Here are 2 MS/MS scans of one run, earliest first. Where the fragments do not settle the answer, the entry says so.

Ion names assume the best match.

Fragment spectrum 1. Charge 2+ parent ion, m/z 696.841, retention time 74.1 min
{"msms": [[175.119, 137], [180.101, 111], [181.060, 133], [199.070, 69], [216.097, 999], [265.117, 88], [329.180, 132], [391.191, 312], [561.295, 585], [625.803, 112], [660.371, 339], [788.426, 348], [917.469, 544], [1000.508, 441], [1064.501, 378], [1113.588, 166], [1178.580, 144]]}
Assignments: 175.12 [y1], 216.10 [b3], 329.18 [b4], 561.30 [y5], 917.47 [y8], 1000.51 [y9-CH4SO], 1064.50 [y9], 1113.59 [y10-CH4SO]
Ranked matches:
1. GASLM[+15.9949]LNELASDR: 85%
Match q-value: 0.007

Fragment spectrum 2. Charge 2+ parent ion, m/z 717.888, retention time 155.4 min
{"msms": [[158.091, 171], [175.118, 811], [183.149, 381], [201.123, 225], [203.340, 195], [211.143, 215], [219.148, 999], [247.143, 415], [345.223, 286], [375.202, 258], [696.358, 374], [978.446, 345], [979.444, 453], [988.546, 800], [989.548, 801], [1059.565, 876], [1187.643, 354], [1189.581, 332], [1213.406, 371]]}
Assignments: -
Ranked matches: unassigned

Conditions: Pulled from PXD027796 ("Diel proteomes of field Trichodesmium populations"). Field populations of the nitrogen-fixing cyanobacterium Trichodesmium were sampled over a diel cycle in the subtropical Atlantic to follow day-night oscillations of the proteome. Colonies were collected in biological triplicate at several time points, and the study asks how photosynthesis and nitrogen fixation can occur together during the day. The sample: organism: Trichodesmium; material: colonies of mixed morphology; setting: open ocean surface, subtropical Atlantic; extract: SDS protein extract, tryptic digest. The protease here was trypsin. Spectra were acquired on Q Exactive HF.